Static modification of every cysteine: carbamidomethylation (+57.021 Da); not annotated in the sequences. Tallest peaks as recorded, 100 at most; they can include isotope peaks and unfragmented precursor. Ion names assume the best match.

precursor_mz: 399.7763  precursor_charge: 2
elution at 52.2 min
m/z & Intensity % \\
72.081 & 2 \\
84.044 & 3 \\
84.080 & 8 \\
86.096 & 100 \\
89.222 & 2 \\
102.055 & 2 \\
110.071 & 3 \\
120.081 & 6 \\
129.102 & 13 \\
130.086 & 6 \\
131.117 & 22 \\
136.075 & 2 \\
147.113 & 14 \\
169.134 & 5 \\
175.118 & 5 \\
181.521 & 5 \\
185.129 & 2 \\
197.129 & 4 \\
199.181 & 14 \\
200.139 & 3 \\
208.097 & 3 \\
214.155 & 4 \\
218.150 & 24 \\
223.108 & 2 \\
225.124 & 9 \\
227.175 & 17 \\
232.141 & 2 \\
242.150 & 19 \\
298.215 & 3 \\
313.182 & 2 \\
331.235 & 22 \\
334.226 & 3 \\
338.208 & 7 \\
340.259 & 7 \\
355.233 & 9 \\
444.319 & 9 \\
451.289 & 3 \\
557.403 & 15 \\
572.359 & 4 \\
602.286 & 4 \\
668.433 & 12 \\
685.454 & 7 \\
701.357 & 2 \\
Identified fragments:
m/z 147.113: y1
m/z 218.150: y2
m/z 331.235: y3
m/z 444.319: y4
m/z 557.403: y5
m/z 685.454: y6
m/z 242.150: b2
m/z 355.233: b3
m/z 129.102: y1-H2O
m/z 130.086: y1-NH3
m/z 200.139: y2-H2O
m/z 668.433: y6-NH3
m/z 225.124: b2-NH3
m/z 338.208: b3-NH3
m/z 451.289: b4-NH3
m/z 214.155: a2
m/z 185.129: internal LA
m/z 199.181: internal II-CO
m/z 227.175: internal II
m/z 298.215: internal ILA
m/z 340.259: internal IIL
m/z 84.044: immonium Q-NH3
m/z 84.080: immonium K-NH3
m/z 86.096: immonium L/I
Ranked matches:
1. LQIILAK	99%
Modifications: none
Formula: C38H71N9O9
Calculated monoisotopic mass: 797.5375 Da
Share of listed intensity explained: 80%
Cleavages seen: 6 of 6
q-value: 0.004
Source protein: Importin-beta N-terminal domain-containing protein (TGME49_222380, A0A125YMQ9)
Position in protein: 47-53
Residues the ladder does not order: none

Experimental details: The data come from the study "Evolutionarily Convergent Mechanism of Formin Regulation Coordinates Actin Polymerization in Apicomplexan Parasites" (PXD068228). Sample: Toxoplasma gondii ME49. Sample details: strain: ME49; extract: in-gel tryptic digest. Enzyme: trypsin. The mass spectrometer was Orbitrap Eclipse.